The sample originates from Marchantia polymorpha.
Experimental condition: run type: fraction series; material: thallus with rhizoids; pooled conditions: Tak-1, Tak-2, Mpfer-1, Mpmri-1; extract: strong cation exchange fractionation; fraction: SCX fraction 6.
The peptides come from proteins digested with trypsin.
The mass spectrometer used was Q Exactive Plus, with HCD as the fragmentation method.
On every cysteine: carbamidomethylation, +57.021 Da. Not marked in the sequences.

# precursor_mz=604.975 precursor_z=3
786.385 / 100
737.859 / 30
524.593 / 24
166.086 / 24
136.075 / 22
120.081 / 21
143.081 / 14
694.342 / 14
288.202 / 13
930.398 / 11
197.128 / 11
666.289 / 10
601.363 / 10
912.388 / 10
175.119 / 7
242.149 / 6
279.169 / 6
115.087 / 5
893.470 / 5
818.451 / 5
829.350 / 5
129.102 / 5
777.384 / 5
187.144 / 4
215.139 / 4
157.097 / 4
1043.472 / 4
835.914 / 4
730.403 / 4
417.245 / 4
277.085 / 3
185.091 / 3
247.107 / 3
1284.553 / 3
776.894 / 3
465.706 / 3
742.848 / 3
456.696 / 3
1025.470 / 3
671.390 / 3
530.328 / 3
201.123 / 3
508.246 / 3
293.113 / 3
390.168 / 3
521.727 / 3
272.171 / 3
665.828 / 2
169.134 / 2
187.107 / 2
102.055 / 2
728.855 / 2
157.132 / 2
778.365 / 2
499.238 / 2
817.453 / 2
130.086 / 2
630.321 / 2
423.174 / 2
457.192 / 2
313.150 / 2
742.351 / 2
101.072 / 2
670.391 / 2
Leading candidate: none found
Neutral mass: 1811.903 Da